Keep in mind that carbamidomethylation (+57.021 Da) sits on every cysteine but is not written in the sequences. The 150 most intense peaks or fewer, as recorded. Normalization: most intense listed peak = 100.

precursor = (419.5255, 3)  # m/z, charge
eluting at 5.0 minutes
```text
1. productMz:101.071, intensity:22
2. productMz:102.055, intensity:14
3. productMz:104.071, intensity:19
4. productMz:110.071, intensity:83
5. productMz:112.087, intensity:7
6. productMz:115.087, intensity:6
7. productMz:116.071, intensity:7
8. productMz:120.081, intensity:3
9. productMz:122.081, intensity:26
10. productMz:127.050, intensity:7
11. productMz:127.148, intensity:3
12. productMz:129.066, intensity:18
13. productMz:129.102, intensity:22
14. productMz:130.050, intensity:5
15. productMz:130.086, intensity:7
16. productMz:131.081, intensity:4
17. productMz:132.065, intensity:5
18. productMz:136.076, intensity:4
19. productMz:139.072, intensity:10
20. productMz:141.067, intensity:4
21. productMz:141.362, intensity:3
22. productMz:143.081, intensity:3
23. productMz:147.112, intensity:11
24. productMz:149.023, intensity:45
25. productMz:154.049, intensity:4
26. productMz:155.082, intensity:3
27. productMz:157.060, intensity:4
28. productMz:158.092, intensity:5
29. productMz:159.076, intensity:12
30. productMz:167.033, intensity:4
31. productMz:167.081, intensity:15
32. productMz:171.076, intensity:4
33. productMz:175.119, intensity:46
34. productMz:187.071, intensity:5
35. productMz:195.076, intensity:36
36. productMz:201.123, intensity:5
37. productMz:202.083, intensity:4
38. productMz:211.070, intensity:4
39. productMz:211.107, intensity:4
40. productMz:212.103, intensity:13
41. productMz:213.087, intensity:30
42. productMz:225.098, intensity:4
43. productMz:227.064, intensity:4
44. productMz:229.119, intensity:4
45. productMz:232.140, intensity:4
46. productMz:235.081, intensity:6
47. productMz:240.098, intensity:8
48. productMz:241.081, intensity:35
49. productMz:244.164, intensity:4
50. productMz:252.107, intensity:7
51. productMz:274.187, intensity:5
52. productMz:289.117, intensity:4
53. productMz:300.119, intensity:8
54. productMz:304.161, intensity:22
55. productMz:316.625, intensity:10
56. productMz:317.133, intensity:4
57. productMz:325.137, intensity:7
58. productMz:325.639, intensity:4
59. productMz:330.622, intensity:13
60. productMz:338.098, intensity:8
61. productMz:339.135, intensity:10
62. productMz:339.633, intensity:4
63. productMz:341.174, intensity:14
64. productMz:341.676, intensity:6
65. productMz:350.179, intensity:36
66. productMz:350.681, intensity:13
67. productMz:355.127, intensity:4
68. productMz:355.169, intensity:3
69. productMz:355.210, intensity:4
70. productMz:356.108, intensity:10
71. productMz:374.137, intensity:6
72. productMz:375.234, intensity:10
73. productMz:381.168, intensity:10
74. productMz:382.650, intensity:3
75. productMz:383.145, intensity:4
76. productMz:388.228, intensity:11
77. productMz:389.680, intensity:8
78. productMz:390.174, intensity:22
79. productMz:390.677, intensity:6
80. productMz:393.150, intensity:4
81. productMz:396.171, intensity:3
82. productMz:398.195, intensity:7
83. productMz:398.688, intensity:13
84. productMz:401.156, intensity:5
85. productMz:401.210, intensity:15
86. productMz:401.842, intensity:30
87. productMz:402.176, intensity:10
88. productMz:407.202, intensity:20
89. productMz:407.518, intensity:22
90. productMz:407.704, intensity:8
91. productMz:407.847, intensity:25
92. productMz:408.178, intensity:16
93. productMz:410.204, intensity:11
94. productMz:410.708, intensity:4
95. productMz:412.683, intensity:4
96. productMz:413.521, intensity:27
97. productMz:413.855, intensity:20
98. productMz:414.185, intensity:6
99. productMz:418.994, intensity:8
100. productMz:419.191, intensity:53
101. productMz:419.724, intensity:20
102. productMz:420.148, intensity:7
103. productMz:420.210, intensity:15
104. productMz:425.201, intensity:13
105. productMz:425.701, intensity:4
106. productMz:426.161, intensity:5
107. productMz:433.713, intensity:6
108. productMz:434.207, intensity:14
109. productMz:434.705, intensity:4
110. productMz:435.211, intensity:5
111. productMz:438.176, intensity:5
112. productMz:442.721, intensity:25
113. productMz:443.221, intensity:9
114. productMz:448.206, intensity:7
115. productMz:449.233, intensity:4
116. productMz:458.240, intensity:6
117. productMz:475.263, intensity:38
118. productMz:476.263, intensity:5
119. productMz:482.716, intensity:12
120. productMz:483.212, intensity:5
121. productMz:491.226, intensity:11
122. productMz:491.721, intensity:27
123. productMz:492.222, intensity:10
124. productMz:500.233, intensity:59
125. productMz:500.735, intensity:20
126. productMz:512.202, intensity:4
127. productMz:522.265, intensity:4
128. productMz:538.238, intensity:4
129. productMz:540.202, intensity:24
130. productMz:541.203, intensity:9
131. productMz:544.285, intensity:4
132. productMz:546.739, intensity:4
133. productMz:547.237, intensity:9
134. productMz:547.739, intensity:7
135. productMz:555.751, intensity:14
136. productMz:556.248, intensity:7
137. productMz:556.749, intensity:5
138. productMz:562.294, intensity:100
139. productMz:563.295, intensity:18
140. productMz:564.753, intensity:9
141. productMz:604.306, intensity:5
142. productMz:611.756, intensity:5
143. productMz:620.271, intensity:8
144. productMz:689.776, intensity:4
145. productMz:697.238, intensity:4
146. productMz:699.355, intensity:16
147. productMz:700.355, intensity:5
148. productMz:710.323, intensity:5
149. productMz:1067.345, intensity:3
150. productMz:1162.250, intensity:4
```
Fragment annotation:
y1 +R 175.119
y2 +V 274.187
y3 +N 388.228
y4 +S 475.263
y5 +S 562.294
y6 +H 699.355
y6++ 350.179
y7++ +N 407.202
y8++ +A 442.721
y9++ +D 500.233
y10++ +E 564.753
y1-NH3 158.092
y4-NH3 458.240
y5-H2O 544.285
y6-H2O++ 341.174
y7-H2O++ 398.195
y7-NH3++ 398.688
y8-H2O++ 433.713
y8-NH3++ 434.207
y9-H2O++ 491.226
y9-NH3++ 491.721
y10-H2O++ 555.751
b2-H2O 240.098
b2-NH3 241.081
b3-H2O 355.127
b3-NH3 356.108
b4-H2O 426.161
b5-H2O 540.202
b6-H2O++ 339.135
b7-H2O++ 382.650
b7-NH3++ 383.145
a1 101.071
precursor-H2O+++ 413.521
internal DA-CO 159.076
internal DA 187.071
internal SN 202.083
internal HS 225.098
internal NH 252.107
internal DANH 438.176
immonium E 102.055
immonium H 110.071
immonium R-NH3 112.087
y6-H2O++ 13C 341.676
y6++ 13C 350.681
y7++ 13C 407.704
precursor-H2O+++ 13C 413.855
precursor-H2O+++ 13C2 414.185
y8-NH3++ 13C 434.705
y8++ 13C 443.221
y4 13C 476.263
y9-NH3++ 13C 492.222
y9++ 13C 500.735
b5-H2O 13C 541.203
y10-H2O++ 13C 556.248
y10-H2O++ 13C2 556.749
y5 13C 563.295
y6 13C 700.355
Proposed peptide: QEDANHSSNVR [secure]
Formula: C48H77N19O21
Precursor error: +0.4 ppm
Share of listed intensity explained: 51%
Backbone bonds with an ion: 10 of 10
Protein match: Uncharacterized protein (AXG93_223s1080, A0A176W730)
Position in protein: 130-140
Measured neutral mass: 1255.555 Da
Order not shown by the fragments: none

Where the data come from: The specimen is from Marchantia polymorpha. Recorded for this sample: run type: fraction series; material: thallus with rhizoids; pooled conditions: Tak-1, Tak-2, Mpfer-1, Mpmri-1; extract: strong cation exchange fractionation; fraction: SCX fraction 6. Peptides were produced with trypsin as the protease. For these measurements the instrument was Q Exactive Plus and fragmentation was done by HCD.